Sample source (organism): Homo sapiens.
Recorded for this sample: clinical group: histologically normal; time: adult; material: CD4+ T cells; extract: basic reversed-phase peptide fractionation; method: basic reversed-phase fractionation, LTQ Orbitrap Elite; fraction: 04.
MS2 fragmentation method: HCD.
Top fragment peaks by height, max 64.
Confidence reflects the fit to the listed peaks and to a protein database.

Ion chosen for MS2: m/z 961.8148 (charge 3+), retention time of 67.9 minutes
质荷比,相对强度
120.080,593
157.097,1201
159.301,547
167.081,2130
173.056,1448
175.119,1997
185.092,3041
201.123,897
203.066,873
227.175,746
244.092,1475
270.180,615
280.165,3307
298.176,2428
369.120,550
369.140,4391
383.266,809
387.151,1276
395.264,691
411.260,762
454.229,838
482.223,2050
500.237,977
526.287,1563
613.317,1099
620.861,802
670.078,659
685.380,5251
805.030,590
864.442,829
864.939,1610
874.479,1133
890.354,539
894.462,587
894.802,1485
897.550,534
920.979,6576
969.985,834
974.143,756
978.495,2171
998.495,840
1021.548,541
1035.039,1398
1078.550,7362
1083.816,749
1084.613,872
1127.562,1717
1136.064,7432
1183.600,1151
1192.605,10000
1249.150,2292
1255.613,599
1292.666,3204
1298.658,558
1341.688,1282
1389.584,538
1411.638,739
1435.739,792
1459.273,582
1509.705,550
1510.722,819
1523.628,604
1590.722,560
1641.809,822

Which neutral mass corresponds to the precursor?
2882.423 Da, from (m/z − 1.00728) × 3.

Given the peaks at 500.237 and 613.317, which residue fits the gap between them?
Peak-to-peak difference 113.080; matches leucine or isoleucine (L/I), residue mass 113.084.

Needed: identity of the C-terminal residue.
Arginine, i.e. R.

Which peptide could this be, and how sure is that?
SDPSILDSLDLNEDEREVLINNINR (prob. 99%)

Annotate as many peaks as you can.
157.097 (internal-PS-CO), 167.081 (internal-PS-H2O), 175.119 (y1), 185.092 (internal-PS), 201.123 (internal-SI), 203.066 (b2), 227.175 (internal-IL), 244.092 (internal-NE), 280.165 (internal-PSI-H2O), 298.176 (internal-PSI), 369.140 (b4-H2O), 387.151 (b4), 411.260 (internal-PSIL), 482.223 (b5-H2O), 500.237 (b5), 526.287 (internal-PSILD), 613.317 (b6), 620.861 (y10²⁺), 685.380 (y11²⁺), 864.442 (y14²⁺), 864.939 (y14²⁺ 13C), 894.462 (y23³⁺), 894.802 (y23³⁺ 13C), 920.979 (y15²⁺), 969.985 (y16-NH3²⁺), 978.495 (y16²⁺), 1035.039 (y17²⁺), 1078.550 (y18²⁺), 1084.613 (y9), 1127.562 (b20²⁺), 1136.064 (y19²⁺), 1183.600 (y20-H2O²⁺), 1192.605 (y20²⁺), 1249.150 (y21²⁺), 1292.666 (y22²⁺)